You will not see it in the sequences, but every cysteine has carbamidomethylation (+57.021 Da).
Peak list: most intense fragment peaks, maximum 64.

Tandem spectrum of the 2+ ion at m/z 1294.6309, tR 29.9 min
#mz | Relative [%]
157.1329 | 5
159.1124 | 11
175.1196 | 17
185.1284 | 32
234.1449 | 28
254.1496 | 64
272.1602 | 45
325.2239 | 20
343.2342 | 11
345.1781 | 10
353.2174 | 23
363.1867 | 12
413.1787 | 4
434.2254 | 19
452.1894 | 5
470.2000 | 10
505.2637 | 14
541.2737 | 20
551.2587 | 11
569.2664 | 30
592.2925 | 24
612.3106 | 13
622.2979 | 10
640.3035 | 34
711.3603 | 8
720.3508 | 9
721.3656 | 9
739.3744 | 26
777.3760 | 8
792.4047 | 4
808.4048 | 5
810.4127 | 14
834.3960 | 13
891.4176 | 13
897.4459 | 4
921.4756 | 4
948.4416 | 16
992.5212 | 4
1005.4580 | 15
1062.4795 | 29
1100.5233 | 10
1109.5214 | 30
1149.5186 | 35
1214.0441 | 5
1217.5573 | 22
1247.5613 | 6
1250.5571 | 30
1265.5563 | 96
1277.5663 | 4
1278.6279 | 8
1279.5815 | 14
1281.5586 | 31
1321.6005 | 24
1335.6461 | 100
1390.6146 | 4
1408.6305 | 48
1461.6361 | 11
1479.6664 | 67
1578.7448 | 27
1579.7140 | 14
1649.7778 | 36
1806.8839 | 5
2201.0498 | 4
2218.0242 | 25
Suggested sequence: LASVPSGGGGGVAVASATSGGGGGGGASAAESK [very strong, 99%]
Mods: none
Molecular formula: C104H174N34O43
Calculated mass: 2587.2474 Da
Precursor error: -0.1 ppm
Share of listed intensity explained: 56%
Bond coverage: 22 of 32
From protein: Large ribosomal subunit protein P2y (RPP2B, Q9SLF7)
Position in protein: 62-94
Taxon: Arabidopsis thaliana
Fragment ions: y2 (234.1449); y3 (363.1867); y4 (434.2254); y5 (505.2637); y6 (592.2925); y8 (720.3508); y9 (777.3760); y10 (834.3960); y11 (891.4176); y12 (948.4416); y13 (1005.4580); y14 (1062.4795); y15 (1149.5186); y16 (1250.5571); y17 (1321.6005); y18 (1408.6305); y19 (1479.6664); y20 (1578.7448); y21 (1649.7778); y29 (2218.0242); y29++ (1109.5214); b2 (185.1284); b3 (272.1602); y3-H2O (345.1781); y18-H2O (1390.6146); y29-H2O++ (1100.5233); b3-H2O (254.1496); b4-H2O (353.2174); b12-H2O (921.4756); b13-H2O (992.5212); a2 (157.1329); int PSGGGG (413.1787)

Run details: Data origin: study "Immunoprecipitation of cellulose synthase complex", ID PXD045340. The sample was taken from Arabidopsis thaliana. The sample: material: seedlings; genotype: expressing LTi6b-GFP; treatment: control bait LTi6b-GFP; time: 10 days old; extract: GFP-Trap immunoprecipitation, on-bead trypsin digest. Enzyme: trypsin. Spectra from Q Exactive, fragmentation method HCD.